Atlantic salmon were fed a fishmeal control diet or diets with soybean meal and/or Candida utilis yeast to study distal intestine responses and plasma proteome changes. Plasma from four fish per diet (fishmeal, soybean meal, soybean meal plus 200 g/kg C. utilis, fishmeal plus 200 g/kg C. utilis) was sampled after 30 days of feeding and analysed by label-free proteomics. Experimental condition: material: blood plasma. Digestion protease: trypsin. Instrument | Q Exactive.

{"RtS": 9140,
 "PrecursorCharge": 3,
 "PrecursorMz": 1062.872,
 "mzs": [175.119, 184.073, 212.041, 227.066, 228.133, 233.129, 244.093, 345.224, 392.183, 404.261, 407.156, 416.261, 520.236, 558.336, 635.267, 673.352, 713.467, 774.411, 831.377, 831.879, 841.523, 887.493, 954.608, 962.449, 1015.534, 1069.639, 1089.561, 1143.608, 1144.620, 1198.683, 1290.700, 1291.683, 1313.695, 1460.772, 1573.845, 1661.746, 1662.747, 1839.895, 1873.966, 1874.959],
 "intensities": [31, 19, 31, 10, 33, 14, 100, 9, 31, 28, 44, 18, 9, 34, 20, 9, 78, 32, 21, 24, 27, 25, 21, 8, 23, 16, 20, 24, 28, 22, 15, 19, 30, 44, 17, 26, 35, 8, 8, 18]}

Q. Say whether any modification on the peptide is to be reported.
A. Negative.

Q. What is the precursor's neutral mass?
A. 3185.594 Da, the result of (m/z minus 1.00728) times 3.

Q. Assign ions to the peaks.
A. 175.119 y1 +R, 404.261 y3 +TK, 713.467 y6 +PLV, 841.523 y7 +Q, 954.608 y8 +I, 1069.639 y9 +D, 1198.683 y10 +E, 1313.695 y11 +D, 1460.772 y12 +F, 1573.845 y13 +I, 1873.966 y16 +GNE, 1015.534 y18^2 +GV, 244.093 b2 +DQ, 407.156 b3 +Y, 520.236 b4 +L, 635.267 b5 +D, 227.066 b2-NH3, 392.183 internal-YLD, 1874.959 y16 iso1

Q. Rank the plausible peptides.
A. DQYLDIYVFGVGNEIFDEDIQPLVTKR (confident)

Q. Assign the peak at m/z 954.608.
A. At m/z 954.608 the ion is y8, which denotes the last 8 residues (IQPLVTKR), charge 1+.

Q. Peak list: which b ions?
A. b2, b3, b4 and b5.